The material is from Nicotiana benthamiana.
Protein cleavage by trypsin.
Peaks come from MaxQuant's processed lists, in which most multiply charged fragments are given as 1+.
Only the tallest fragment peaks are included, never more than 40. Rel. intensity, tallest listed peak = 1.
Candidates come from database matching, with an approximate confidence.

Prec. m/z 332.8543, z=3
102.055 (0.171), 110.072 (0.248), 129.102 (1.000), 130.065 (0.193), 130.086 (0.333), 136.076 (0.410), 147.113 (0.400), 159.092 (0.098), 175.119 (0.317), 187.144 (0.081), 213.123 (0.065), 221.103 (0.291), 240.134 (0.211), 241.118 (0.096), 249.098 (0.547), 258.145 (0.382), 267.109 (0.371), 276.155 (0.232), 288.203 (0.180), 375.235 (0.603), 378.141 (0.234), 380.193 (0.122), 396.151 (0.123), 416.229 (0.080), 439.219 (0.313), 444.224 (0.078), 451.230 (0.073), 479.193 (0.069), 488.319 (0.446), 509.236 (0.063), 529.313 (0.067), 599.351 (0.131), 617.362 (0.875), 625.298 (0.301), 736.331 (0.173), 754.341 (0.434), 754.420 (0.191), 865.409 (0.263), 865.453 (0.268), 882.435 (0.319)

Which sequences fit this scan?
{"IEHELSLR": "firm"}

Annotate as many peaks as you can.
102.055: Imm-E | 110.072: Imm-H | 175.119: y1 | 288.203: y2 | 375.235: y3 | 378.141: internal EHE-18 | 380.193: b3 | 396.151: internal EHE | 488.319: y4 | 509.236: b4 | 599.351: y5-18 | 617.362: y5 | 754.420: y6 | 865.453: y7-18

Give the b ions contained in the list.
b3 and b4.

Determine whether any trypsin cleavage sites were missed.
Zero missed sites.

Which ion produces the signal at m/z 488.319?
The ion y4 accounts for m/z 488.319: the last 4 residues (LSLR), charge 1+.

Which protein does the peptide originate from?
Obg-like ATPase 1 (LOC104248933, A0A1U7YXY2, Nicotiana sylvestris), residues 183 to 190; the same sequence is also encoded elsewhere (other genes: 1).